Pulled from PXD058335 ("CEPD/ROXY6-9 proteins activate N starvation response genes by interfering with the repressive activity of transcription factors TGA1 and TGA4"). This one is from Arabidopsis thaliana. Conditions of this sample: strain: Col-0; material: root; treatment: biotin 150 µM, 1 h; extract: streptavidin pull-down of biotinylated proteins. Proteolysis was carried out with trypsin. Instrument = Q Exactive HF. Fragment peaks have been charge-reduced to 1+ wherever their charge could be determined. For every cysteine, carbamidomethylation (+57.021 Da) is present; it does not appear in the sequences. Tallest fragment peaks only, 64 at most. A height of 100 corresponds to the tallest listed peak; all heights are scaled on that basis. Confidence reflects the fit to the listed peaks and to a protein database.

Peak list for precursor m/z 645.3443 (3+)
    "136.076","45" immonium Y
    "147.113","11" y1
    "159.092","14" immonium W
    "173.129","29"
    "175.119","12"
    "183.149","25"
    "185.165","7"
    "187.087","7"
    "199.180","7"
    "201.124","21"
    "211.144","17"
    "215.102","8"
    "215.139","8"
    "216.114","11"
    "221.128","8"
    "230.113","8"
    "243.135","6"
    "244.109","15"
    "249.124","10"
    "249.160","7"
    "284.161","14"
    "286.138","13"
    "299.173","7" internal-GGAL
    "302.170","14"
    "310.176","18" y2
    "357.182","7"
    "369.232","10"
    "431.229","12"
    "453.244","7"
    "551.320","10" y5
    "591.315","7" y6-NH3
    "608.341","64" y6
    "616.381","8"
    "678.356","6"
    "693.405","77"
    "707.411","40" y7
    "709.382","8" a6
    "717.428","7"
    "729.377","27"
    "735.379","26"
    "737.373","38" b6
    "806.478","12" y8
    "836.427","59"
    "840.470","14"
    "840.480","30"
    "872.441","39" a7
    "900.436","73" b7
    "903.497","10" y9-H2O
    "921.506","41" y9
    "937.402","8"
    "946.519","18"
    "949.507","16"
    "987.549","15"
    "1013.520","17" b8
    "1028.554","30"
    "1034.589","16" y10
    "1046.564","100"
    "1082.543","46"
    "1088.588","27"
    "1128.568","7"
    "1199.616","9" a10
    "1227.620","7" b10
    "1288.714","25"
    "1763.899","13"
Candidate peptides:
1. AERPPWYLS[+27.9949]VVGGALYK (confidence 0.90)
Modified residues: formylation on S9; Chemical formula: C92H136N22O24; Precursor mass error: +0.7 ppm; Intensity explained: 36%; Order taken from the database: A1-W6, G13-L15